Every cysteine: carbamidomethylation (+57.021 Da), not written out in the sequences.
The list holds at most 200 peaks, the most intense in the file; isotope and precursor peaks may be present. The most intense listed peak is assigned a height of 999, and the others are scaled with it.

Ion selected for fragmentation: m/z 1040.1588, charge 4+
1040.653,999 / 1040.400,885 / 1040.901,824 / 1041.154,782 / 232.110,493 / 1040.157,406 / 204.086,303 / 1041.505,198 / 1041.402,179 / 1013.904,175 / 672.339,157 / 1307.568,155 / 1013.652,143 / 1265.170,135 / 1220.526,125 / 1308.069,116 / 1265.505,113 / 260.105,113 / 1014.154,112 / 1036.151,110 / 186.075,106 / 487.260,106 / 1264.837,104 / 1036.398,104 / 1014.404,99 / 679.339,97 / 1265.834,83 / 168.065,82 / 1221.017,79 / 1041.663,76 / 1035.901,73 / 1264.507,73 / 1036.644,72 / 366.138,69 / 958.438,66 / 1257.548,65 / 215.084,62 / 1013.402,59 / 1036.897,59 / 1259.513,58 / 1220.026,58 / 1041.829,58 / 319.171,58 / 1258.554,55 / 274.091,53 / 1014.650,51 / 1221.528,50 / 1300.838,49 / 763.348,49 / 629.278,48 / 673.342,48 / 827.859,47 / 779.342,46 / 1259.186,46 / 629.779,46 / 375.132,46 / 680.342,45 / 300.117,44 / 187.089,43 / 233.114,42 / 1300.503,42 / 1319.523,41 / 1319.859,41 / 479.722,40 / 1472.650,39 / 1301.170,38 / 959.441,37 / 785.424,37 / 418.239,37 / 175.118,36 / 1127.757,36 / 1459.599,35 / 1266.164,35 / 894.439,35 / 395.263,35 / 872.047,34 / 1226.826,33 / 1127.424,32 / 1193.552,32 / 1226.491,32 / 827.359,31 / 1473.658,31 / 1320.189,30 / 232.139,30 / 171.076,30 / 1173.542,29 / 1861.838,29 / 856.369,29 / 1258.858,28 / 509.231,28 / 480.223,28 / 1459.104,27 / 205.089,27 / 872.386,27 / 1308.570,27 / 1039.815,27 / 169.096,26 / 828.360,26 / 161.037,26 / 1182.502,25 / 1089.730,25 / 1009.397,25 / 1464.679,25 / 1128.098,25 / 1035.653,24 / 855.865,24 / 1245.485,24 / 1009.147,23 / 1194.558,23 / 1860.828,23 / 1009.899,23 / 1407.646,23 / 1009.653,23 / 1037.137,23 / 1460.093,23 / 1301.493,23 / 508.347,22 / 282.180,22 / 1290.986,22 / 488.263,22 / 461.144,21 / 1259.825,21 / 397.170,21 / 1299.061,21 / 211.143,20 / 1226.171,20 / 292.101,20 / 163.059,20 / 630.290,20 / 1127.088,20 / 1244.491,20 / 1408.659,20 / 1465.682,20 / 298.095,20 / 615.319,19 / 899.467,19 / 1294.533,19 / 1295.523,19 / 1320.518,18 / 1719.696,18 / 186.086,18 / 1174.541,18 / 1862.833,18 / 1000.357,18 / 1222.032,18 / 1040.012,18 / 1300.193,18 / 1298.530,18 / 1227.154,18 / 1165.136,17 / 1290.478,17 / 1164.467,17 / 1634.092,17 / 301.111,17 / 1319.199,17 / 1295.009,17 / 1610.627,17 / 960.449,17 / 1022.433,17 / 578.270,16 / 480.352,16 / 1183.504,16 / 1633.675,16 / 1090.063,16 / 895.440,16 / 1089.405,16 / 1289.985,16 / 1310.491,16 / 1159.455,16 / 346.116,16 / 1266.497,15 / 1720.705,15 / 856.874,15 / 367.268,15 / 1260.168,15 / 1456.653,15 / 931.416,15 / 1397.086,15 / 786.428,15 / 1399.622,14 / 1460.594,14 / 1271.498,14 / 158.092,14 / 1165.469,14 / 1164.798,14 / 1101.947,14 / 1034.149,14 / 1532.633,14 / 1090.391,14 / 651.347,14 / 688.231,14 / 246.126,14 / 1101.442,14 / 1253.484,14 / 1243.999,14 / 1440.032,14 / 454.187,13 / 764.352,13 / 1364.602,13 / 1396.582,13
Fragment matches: y1 +R 175.118, y2 +G 232.139, y3 +S 319.171, y4 +V 418.239, y5 +C 578.270, y7 +GQ 763.348, y30++ 1719.696, b2 +CV 260.105, b3 +D 375.132, b22++ 1289.985, y1-NH3 158.092, b19-NH3++ 1089.405, a2 232.110, precursor-H2O++++ 1035.653, precursor-NH3++++ 1035.901, precursor++++ 1040.157, internal DGQ 301.111, internal GQC 346.116, internal DGQC 461.144, a2 13C 233.114, y7 13C 764.352, precursor-NH3++++ 13C 1036.151, precursor-NH3++++ 13C2 1036.398, precursor-NH3++++ 13C3 1036.644, precursor++++ 13C 1040.400, precursor++++ 13C2 1040.653, precursor++++ 13C3 1040.901, b22++ 13C 1290.478, b22++ 13C2 1290.986
Proposed sequence: CVDGQCICHEGFTGLDCGQHSCP[+15.9949]SDCNNLGQCVSGR
Estimated confidence: less likely, 30%
Observed mass: 4156.606 Da

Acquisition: Enzyme used for proteolysis: trypsin. Fragmentation = HCD.